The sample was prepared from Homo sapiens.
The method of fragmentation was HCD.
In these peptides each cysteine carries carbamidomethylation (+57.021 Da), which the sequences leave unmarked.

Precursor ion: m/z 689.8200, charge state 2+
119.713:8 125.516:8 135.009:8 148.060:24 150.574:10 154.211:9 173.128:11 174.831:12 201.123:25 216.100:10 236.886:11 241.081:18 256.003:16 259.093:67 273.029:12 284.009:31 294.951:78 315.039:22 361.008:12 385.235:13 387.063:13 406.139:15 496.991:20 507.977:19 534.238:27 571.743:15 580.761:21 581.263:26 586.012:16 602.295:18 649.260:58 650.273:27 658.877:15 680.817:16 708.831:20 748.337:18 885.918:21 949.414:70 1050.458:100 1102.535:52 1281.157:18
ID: LSQTSNVDKEEE
Assignment confidence: 99%
Lower-ranked matches: none close
Theoretical neutral mass: 1377.6260 Da | Mass error: -0.4 ppm | Bond coverage: 9 of 11 | Protein: Proliferating cell nuclear antigen (PCNA, P12004) | Protein positions: 182-193 | Protein's organism: Homo sapiens
Ions assigned:
148.060	y1
173.128	a2
201.123	b2
216.100	int SQ
259.093	y2-H2O
406.139	y3
534.238	y4
580.761	y10-H2O²⁺
581.263	y10-H2O²⁺+i
649.260	y5
680.817	parent-H2O²⁺
748.337	y6
949.414	y8
1050.458	y9
1102.535	b10